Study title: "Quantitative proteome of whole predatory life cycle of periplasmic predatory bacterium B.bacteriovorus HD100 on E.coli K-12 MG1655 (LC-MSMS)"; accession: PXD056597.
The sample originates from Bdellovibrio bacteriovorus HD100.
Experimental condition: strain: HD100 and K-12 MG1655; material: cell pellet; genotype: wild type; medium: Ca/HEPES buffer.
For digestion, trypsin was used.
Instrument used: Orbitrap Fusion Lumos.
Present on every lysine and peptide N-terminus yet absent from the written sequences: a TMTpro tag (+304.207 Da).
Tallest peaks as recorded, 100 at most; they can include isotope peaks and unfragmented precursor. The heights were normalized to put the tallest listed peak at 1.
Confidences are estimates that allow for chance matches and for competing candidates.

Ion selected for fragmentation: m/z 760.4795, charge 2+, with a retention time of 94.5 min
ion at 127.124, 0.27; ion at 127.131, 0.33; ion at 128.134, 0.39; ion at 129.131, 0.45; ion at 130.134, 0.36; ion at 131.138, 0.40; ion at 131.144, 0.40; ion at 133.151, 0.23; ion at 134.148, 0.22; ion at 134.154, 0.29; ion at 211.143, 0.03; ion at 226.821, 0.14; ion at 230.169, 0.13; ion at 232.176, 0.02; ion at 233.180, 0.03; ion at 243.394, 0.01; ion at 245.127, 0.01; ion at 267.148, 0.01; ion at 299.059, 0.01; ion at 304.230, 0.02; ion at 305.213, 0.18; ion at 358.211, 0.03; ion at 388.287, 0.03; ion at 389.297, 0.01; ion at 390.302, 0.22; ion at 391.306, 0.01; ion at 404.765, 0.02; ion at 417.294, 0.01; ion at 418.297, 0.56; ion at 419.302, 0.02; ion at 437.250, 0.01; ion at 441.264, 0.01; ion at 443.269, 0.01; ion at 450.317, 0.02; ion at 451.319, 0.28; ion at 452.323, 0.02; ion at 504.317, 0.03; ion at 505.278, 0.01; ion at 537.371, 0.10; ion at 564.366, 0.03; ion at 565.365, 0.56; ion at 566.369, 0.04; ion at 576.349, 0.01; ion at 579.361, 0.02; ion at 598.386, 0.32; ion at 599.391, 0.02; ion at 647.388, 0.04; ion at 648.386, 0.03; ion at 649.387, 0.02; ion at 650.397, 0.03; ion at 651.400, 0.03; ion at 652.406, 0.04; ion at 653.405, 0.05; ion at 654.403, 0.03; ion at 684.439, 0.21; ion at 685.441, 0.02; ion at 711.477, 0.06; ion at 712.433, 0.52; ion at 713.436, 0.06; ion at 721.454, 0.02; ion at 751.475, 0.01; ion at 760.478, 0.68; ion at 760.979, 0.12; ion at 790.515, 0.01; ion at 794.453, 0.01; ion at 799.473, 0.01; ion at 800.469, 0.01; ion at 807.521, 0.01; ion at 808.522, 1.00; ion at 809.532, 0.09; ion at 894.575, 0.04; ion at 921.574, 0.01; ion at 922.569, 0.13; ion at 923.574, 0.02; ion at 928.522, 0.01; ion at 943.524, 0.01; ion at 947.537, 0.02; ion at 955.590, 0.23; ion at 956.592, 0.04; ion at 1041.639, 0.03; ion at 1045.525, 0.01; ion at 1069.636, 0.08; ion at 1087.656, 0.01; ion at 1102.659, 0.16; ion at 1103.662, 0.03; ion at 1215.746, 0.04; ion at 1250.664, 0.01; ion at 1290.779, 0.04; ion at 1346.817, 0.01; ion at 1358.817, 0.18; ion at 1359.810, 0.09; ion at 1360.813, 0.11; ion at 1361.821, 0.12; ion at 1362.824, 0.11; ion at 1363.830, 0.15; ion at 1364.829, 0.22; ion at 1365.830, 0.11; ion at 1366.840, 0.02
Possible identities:
1. LFFPLFK (0.99)
Mods: only the fixed ones | Theoretical neutral mass: 1518.9460 Da | Matched intensity: 81% | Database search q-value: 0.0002 | Protein: Dipeptide transport system permease protein (dppC, Q6MQU7) | Residues: 59-65 | Measured neutral mass: 1518.944 Da
Fragment assignments:
mz,ion
451.319,y1
598.386,y2
711.477,y3
808.522,y4
404.765,y4(2+)
955.590,y5
1102.659,y6
418.297,b1
565.365,b2
712.433,b3
922.569,b5
1069.636,b6
790.515,y4-H2O
390.302,a1
537.371,a2
684.439,a3
894.575,a5
1041.639,a6
751.475,prec-H2O(2+)
760.478,prec(2+)
211.143,internal PL
245.127,internal FP
358.211,internal FPL
505.278,internal FFPL
305.213,intact tag
127.124,reporter ion
127.131,reporter ion
128.134,reporter ion
129.131,reporter ion
130.134,reporter ion
131.138,reporter ion
131.144,reporter ion
133.151,reporter ion
134.148,reporter ion
134.154,reporter ion
391.306,a1 M+1
419.302,b1 M+1
452.323,y1 M+1
566.369,b2 M+1
599.391,y2 M+1
685.441,a3 M+1
713.436,b3 M+1
760.979,prec(2+) M+1
809.532,y4 M+1
923.574,b5 M+1
956.592,y5 M+1
1103.662,y6 M+1